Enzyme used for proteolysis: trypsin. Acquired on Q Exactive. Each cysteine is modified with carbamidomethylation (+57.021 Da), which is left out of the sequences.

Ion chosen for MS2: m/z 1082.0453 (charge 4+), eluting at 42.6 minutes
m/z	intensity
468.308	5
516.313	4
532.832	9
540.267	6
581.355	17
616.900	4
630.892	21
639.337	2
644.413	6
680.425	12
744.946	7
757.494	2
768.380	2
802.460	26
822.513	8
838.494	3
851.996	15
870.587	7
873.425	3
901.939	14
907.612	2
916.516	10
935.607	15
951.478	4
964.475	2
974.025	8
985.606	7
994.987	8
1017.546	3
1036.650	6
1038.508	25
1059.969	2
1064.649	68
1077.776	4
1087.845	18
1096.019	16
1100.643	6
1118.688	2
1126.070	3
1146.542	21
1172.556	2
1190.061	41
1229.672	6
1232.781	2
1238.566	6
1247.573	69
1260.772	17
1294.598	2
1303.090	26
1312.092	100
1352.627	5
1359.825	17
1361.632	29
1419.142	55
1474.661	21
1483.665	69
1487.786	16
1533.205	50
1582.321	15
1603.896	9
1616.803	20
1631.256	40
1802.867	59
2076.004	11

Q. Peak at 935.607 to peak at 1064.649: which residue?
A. The peaks are 129.042 apart, matching glutamate (E) with residue mass 129.043.

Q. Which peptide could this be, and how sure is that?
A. LKVREPVIEPVVEDVEDSTDSSVGEEEEEDDLIKEIVR
Probability: 0.99

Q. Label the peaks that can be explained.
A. 468.308 (b8++), 516.313 (y4), 532.832 (b9++), 540.267 (PVVED internal), 581.355 (b10++), 630.892 (b11++), 639.337 (PVVEDV internal), 644.413 (y5), 680.425 (b12++), 744.946 (b13++), 757.494 (y6), 802.460 (b14++), 822.513 (b7), 851.996 (b15++), 870.587 (y7), 873.425 (y14++), 901.939 (y15++), 907.612 (a8), 916.516 (b16++), 935.607 (b8), 951.478 (y16++), 974.025 (b17++), 985.606 (y8), 994.987 (y17++), 1017.546 (b18++), 1036.650 (a9), 1038.508 (y18++), 1064.649 (b9), 1077.776 (precursor-NH3++++), 1087.845 (y29+++), 1096.019 (y19++), 1100.643 (y9), 1146.542 (y20++), 1190.061 (y21++), 1229.672 (y10), 1232.781 (a11), 1238.566 (y22-H2O++), 1247.573 (y22++), 1260.772 (b11), 1303.090 (y23-H2O++), 1312.092 (y23++), 1352.627 (y24-H2O++), 1359.825 (b12), 1361.632 (y24++), 1419.142 (y25++), 1474.661 (y26-H2O++), 1483.665 (y26++), 1533.205 (y27++), 1603.896 (b14), 1616.803 (y13), 1631.256 (y29++), 1802.867 (y15), 2076.004 (y18)

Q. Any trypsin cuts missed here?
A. The missed-cleavage count is 3, with no cut after K2, R4 and K34.

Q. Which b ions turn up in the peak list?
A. b7, b8, b9, b10, b11, b12, b13, b14, b15, b16, b17 and b18.